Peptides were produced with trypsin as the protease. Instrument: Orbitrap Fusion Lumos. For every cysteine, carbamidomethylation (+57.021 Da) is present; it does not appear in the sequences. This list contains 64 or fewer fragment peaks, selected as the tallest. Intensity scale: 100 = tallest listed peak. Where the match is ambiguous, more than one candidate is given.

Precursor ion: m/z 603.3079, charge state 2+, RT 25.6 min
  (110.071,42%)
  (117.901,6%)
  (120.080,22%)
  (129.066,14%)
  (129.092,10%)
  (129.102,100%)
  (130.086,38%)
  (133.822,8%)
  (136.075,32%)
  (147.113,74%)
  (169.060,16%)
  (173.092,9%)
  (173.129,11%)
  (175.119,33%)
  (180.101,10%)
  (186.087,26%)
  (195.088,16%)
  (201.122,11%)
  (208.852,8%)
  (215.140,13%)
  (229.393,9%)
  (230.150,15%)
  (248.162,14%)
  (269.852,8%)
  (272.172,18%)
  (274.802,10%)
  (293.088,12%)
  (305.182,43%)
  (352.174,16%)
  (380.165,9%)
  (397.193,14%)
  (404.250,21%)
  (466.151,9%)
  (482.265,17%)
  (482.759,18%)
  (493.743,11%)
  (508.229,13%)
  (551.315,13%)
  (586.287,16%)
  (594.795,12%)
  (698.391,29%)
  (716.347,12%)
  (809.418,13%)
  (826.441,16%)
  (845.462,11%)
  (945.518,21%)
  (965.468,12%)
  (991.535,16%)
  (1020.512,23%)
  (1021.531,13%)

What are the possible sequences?
  GQGHQFFVGTK [confident, 99%]

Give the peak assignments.
110.071 = immonium H | 120.080 = immonium F | 129.102 = y1-H2O+ | 130.086 = y1-NH3+ | 147.113 = y1+ | 169.060 = b2-NH3+ | 186.087 = b2+ | 195.088 = GH internal | 230.150 = y2-H2O+ | 248.162 = y2+ | 305.182 = y3+ | 352.174 = a4+ | 380.165 = b4+ | 404.250 = y4+ | 482.265 = y8++ | 508.229 = b5+ | 551.315 = y5+ | 594.795 = p-NH3++ | 698.391 = y6+ | 809.418 = y7-NH3+ | 826.441 = y7+ | 1020.512 = y9+

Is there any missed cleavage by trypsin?
No missed sites.